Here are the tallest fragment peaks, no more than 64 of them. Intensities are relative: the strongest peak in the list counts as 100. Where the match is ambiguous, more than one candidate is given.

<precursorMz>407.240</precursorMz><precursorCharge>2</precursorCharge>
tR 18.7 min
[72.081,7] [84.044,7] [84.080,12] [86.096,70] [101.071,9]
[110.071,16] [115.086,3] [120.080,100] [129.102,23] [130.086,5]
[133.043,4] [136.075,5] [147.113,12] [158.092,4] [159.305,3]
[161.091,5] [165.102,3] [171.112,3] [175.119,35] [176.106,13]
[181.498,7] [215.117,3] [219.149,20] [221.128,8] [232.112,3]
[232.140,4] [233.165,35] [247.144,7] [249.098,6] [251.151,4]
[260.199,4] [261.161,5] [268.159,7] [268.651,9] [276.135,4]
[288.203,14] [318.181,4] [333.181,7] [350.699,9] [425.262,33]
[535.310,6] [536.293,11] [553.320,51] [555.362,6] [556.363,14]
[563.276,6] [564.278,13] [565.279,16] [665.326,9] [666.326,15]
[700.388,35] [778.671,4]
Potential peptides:
- LFALHGR, very likely
Mods: none | Molecular formula: C38H60N12O8 | Monoisotopic mass: 812.4657 Da | Bonds covered: 4 of 6 | Protein's organism: Toxoplasma gondii | Precursor neutral mass: 812.465 Da
Peak labels: {"y1+": 175.119, "y2+": 232.140, "y5+": 553.320, "y6+": 700.388, "y6++": 350.699, "b2+": 261.161, "y1-NH3+": 158.092, "y2-NH3+": 215.117, "y5-NH3+": 536.293, "y5-NH3++": 268.651, "a2+": 233.165, "internal-LH": 251.151, "immonium L/I": 86.096, "immonium H": 110.071, "immonium F": 120.080}

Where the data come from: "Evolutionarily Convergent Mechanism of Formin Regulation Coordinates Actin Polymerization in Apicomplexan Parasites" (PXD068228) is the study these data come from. Taxon: Toxoplasma gondii ME49. Recorded for this sample: strain: ME49; extract: in-gel tryptic digest. Enzyme used for proteolysis: trypsin. Source instrument: Orbitrap Eclipse.